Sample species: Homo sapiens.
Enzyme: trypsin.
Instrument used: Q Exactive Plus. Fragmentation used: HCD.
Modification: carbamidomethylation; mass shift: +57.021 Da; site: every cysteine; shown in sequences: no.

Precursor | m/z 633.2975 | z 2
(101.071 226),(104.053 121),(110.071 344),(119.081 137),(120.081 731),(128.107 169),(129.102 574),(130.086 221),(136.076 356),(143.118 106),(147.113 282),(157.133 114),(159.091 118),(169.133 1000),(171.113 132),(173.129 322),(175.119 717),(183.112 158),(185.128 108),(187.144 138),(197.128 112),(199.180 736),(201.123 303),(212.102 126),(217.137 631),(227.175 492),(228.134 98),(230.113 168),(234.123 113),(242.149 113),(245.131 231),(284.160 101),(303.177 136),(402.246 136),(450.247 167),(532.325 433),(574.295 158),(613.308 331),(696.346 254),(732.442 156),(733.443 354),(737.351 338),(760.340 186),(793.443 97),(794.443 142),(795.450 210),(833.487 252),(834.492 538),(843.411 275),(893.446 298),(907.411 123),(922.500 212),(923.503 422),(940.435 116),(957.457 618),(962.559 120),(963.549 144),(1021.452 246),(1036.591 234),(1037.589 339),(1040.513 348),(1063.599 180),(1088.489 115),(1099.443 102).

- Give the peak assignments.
  101.07 immonium Q
104.05 immonium M
120.08 immonium F
136.08 immonium Y
175.12 y1
217.14 a2
245.13 b2
303.18 y2
450.25 y3
613.31 y4
696.35 y5-CH4SO
760.34 y5
843.41 y6-CH4SO
907.41 y6
957.46 y7-CH4SO
1021.45 y7
1088.49 y8-CH4SO

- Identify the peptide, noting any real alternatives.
  #1 LMNFM[+15.9949]YFQR, near certain

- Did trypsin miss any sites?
  It has none.

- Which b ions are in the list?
  b2.